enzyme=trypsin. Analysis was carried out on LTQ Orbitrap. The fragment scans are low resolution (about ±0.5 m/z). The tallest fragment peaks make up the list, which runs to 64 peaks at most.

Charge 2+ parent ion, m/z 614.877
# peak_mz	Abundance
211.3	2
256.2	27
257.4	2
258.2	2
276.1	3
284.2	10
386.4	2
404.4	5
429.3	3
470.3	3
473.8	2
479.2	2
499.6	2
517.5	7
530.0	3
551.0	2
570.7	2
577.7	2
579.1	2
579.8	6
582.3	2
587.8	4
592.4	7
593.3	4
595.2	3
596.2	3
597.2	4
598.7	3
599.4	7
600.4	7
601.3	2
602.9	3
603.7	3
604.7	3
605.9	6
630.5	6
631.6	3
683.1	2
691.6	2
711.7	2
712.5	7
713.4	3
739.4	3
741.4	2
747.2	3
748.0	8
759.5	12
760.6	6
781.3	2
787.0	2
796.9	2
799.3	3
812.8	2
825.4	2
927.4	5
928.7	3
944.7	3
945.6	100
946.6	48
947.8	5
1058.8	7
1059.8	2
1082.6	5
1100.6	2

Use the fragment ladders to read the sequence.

The precursor is at m/z 614.877, its charge is 2+, and its neutral mass is 1227.739 Da.

With water plus a proton (19.018) as the starting point, the y ladder from the C-terminus reads:
y(n) 404.4: +385.4 = an unassigned stretch
y(n) 517.5: +113.1 = L/I
y(n) 630.5: +113.0 = L/I
y(n) 759.5: +129.0 = E
y(n) 945.6: +186.1 = W
y(n) 1058.8: +113.2 = L/I
The gap from the last y ion to the whole peptide (MH+) is 169.9, which corresponds to L/I with the terminal +57.02

b ladder as read from the N-terminus, with a proton (1.007) as the base:
b2 284.2: +283.2 = a gap, perhaps P + W
b3 470.3: +186.1 = W
b4 599.4: +129.1 = E
b5 712.5: +113.1 = L/I
b(n) 1082.6: +370.1 = an unassigned stretch
The whole peptide (MH+ - H2O) lies 128.1 above the last b ion, matching K/Q

Across the two ladders, b 1082.6 to the complement of y 404.4: 257.2 = a gap, perhaps A + W, or C(+57.02) + P, or E + K/Q, or R + T

Combined: [+57.0215]-LLWELL<gap 257.2>(K/Q). These steps give only the mass of each gap. Any L could be I.

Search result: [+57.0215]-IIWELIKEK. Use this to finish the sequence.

- KE: calculated 257.138, observed 257.2
The whole peptide comes to 1227.723 Da, against 1227.739 measured.

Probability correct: 85%
What each peak is:
y3	404.4
y4	517.5
y5	630.5
y6	759.5
y7	945.6
y8	1058.8
y8++	530.0
b2	284.2
b3	470.3
b4	599.4
b5	712.5
b8	1082.6
a2	256.2
parent-H2O++	605.9
y5 13C	631.6
b5 13C	713.4
y6 13C	760.6
y7 13C	946.6
y8 13C	1059.8